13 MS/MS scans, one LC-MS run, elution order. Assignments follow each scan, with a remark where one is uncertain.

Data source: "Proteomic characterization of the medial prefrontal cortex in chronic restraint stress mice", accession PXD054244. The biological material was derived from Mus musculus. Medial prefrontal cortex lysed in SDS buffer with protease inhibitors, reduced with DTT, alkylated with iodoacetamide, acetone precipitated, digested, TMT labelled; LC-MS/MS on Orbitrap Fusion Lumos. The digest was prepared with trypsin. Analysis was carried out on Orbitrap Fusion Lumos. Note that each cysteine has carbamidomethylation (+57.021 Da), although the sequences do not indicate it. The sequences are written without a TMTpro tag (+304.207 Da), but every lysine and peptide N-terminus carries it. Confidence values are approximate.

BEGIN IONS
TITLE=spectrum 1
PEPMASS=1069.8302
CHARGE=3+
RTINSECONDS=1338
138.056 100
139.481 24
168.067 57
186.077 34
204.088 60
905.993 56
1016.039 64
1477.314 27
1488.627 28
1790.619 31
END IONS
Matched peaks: nothing assigned
Top candidate: unassigned

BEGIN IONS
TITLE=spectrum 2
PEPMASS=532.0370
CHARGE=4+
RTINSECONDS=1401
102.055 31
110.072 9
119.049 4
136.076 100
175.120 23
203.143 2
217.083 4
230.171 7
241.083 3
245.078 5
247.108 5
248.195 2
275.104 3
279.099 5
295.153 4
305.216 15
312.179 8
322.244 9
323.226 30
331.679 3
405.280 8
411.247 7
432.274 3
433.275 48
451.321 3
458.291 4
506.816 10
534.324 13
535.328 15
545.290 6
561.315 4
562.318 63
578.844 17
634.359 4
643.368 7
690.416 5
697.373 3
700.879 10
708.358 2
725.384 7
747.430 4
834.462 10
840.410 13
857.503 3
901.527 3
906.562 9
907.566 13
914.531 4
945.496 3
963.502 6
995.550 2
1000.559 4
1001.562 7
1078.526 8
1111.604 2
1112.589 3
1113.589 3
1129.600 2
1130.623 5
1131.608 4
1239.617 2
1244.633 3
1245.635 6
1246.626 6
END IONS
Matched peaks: nothing assigned
Top candidate: not identified

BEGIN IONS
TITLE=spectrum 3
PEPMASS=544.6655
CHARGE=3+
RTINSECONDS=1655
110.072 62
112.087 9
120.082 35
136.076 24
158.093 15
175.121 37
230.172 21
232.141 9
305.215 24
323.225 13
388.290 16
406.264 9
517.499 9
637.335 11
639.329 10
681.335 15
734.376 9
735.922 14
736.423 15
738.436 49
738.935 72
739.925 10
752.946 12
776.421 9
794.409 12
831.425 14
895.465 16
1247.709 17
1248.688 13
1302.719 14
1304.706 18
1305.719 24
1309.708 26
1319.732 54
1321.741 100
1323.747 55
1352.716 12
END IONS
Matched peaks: 175.121 = y1 | 232.141 = y2 | 681.335 = y7 | 895.465 = y9 | 158.093 = y1-NH3 | 112.087 = imm. R-NH3 | 120.082 = imm. F | 305.215 = whole tag
Top candidate: KTLGTGSFGR
Confidence: high, 90%
Alternative assignments: none close
Explained intensity: 18%
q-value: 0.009

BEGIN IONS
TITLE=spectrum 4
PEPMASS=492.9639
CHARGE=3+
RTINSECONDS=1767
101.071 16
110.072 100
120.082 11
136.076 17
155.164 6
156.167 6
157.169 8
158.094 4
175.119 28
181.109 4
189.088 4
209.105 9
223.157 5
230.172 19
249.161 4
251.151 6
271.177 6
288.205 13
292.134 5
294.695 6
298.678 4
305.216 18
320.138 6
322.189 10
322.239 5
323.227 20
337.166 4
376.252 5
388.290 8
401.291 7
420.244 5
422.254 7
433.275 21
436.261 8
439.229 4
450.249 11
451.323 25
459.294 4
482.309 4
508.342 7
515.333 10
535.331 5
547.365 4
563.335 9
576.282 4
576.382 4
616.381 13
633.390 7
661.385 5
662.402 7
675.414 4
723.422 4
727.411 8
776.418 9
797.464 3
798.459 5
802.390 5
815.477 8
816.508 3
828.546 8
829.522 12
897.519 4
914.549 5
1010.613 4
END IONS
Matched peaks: 451.323 = y1 | 294.695 = y2++ | 420.244 = b1 | 661.385 = b3 | 776.418 = b4 | 633.390 = a3 | 101.071 = imm. Q | 110.072 = imm. H | 305.216 = whole tag
Top candidate: DLQDLHK
Confidence: moderate, 70%
Alternative assignments: something unlisted, very low, 30%

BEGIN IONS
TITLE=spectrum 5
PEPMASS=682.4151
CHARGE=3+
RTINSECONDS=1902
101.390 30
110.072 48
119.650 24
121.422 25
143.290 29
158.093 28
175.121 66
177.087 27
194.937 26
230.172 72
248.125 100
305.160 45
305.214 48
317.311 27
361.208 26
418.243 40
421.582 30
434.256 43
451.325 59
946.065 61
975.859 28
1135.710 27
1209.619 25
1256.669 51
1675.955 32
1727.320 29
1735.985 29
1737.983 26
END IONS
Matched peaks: nothing assigned
Top candidate: unassigned

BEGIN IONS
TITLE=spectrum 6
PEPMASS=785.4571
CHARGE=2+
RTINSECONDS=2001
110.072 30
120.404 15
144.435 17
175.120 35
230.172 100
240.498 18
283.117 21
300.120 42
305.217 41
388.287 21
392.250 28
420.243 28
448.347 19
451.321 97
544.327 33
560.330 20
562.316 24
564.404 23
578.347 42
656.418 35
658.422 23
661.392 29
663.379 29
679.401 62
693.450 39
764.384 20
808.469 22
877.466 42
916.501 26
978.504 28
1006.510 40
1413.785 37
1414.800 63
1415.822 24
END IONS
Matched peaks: 451.321 = y1 | 564.404 = y2 | 693.450 = y3 | 392.250 = b1 | 764.384 = b4 | 877.466 = b5 | 1006.510 = b6 | 305.217 = whole tag
Top candidate: SEDQIELK
Confidence: moderate, 80%
Alternative assignments: something unlisted, very low, 20%

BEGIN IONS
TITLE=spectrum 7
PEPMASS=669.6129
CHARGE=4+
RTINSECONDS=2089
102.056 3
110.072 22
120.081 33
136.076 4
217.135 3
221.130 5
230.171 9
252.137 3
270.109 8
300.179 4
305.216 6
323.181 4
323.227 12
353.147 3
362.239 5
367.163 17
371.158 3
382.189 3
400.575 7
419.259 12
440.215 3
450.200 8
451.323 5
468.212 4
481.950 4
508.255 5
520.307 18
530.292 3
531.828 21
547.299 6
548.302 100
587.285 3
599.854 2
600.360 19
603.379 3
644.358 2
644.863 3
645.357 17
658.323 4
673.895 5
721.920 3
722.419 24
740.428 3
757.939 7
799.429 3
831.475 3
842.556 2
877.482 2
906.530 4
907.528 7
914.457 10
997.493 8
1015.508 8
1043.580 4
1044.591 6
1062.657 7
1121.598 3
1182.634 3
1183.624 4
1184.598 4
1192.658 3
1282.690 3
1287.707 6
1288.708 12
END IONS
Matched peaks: nothing assigned
Top candidate: no confident match

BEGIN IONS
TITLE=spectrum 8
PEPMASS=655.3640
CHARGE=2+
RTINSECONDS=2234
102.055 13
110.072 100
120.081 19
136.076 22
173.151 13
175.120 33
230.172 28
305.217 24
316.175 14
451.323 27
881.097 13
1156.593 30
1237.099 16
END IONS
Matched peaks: nothing assigned
Top candidate: unidentified

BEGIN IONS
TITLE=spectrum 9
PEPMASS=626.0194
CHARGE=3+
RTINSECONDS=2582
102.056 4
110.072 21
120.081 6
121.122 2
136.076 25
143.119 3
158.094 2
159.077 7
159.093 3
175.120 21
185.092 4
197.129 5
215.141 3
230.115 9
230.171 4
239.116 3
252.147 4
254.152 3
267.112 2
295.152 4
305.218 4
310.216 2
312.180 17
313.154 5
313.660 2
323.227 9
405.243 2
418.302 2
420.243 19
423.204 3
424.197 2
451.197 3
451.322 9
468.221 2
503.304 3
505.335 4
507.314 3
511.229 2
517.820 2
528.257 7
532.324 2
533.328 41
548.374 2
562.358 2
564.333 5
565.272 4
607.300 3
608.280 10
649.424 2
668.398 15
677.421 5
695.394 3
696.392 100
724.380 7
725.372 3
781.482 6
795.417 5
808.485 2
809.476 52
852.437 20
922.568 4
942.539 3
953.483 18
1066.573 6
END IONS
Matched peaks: 175.120 = y1 | 312.180 = y2 | 528.257 = y4 | 313.154 = y5++ | 724.380 = y6 | 795.417 = y7 | 852.437 = y8 | 953.483 = y9 | 1066.573 = y10 | 420.243 = b1 | 533.328 = b2 | 696.392 = b3 | 809.476 = b4 | 922.568 = b5 | 158.094 = y1-NH3 | 295.152 = y2-NH3 | 424.197 = y3-NH3 | 511.229 = y4-NH3 | 607.300 = y5-H2O | 608.280 = y5-NH3 | 505.335 = a2 | 668.398 = a3 | 781.482 = a4 | 159.077 = internal-TG | 185.092 = internal-PS | 197.129 = internal-VP | 215.141 = internal-LT | 230.115 = internal-TGA | 239.116 = internal-EH-CO | 267.112 = internal-EH | 451.197 = internal-PSEH | 102.056 = imm. E | 110.072 = imm. H | 136.076 = imm. Y | 305.218 = whole tag
Top candidate: DLYILTGAVPSEHR as its M+1 isotope
Confidence: high, 90%
Alternative assignments: none close
Explained intensity: 82%

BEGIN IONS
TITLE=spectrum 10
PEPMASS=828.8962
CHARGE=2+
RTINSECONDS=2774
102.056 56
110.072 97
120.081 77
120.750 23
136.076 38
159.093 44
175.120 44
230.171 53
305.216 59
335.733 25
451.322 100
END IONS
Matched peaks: nothing assigned
Top candidate: not identified

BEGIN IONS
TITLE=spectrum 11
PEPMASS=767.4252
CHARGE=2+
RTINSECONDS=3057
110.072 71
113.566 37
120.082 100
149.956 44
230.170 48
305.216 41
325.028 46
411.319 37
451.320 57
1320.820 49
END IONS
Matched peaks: nothing assigned
Top candidate: unassigned

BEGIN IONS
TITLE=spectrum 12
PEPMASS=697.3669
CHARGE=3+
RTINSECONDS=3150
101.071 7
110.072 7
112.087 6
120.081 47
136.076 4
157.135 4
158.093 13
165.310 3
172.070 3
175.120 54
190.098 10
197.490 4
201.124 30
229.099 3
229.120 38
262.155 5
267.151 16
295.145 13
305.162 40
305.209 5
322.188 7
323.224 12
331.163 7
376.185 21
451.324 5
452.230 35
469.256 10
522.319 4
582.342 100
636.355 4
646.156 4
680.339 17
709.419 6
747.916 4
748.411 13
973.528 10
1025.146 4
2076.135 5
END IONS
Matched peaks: nothing assigned
Top candidate: unidentified

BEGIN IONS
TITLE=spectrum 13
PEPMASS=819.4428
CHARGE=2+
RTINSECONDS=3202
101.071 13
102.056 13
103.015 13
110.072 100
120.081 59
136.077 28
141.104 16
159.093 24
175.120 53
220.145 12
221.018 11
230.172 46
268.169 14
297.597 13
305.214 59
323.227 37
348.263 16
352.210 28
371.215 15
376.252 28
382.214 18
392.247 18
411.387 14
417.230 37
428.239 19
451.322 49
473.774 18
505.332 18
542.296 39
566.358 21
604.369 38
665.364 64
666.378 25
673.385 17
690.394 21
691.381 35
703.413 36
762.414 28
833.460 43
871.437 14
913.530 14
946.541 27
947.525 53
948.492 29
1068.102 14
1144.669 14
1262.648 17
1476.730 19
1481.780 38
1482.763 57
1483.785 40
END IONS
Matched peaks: 175.120 = y1 | 690.394 = y6 | 947.525 = y8 | 1262.648 = y10 | 376.252 = b1 | 691.381 = b3 | 762.414 = b4 | 948.492 = b5 | 348.263 = a1 | 268.169 = internal-PVA | 102.056 = imm. E | 120.081 = imm. F | 159.093 = imm. W | 305.214 = whole tag
Top candidate: AWEAWPVATFR
Confidence: low, 55%
Alternative assignments: something unlisted, low, 45%